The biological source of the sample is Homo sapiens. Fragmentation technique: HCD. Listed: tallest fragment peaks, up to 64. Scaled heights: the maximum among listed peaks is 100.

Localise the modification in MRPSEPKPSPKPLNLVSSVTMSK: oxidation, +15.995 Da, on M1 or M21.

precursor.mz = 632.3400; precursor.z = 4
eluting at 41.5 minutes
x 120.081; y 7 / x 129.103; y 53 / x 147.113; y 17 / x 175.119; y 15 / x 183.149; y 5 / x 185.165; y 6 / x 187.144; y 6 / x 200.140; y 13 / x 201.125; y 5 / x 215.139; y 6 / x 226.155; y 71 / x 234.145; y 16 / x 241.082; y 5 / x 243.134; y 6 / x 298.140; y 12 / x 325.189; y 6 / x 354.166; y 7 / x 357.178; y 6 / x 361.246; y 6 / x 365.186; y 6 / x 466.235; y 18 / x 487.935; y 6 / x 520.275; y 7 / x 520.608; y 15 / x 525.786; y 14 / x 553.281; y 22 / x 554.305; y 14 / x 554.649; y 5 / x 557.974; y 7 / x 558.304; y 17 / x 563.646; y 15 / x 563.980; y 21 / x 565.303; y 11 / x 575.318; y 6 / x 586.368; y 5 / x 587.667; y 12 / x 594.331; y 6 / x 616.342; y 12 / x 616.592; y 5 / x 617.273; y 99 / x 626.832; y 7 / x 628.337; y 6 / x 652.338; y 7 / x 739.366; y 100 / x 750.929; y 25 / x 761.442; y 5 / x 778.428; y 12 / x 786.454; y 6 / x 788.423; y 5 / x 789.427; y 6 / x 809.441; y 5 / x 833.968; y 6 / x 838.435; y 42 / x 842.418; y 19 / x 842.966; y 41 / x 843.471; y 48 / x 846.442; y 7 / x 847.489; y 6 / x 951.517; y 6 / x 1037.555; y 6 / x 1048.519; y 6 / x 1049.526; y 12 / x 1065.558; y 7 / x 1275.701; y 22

M1 is the site: M[Oxidation]RPSEPKPSPKPLNLVSSVTMSK. The assignment to M1 agrees with b5+ at 617.273, y7+ at 739.366 and y8+ at 838.435, while the assignment to M21 does not.

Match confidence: almost certain
Fragment ions: 129.10 y1-H2O+, 147.11 y1+, 201.13 int(VT), 226.16 int(PK), 234.15 y2+, 325.19 int(PLN), 365.19 y3+, 466.24 y4+, 487.94 b13+++, 553.28 b10-H2O++, 563.65 b15+++, 563.98 b15+++ M+1, 565.30 y5+, 616.34 p-CH4SO++++, 616.59 p-CH4SO++++ M+1, 617.27 b5+, 652.34 y6+, 739.37 y7+, 750.93 y14++, 788.42 b14++, 833.97 y16-H2O++, 838.44 y8+, 842.42 b7+, 842.97 y16++, 843.47 y16++ M+1, 951.52 y9+, 1065.56 y10+, 1275.70 y12+